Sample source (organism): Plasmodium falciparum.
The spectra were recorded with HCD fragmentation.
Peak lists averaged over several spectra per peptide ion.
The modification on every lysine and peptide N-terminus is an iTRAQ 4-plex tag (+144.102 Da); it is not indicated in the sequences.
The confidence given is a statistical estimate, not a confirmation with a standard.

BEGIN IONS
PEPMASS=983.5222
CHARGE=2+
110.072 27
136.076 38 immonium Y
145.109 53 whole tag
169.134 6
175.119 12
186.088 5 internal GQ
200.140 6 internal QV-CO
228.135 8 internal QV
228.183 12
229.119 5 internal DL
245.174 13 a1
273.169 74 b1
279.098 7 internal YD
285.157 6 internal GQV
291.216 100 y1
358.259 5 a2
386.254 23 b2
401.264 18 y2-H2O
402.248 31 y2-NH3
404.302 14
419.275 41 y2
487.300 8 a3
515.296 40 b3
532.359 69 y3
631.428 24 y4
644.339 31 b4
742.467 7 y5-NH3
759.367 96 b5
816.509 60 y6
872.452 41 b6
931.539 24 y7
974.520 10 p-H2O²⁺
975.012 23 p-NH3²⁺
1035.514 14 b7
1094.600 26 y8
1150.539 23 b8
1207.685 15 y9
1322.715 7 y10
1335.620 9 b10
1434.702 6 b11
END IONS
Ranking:
#1 QLEEDLYDGQVLQK (firm, 99%)
Elemental formula: C81[13C]6H140N20[15N]2O29
Monoisotopic mass: 1965.0299 Da
Matched intensity: 93%
Cleavages seen: 12 of 13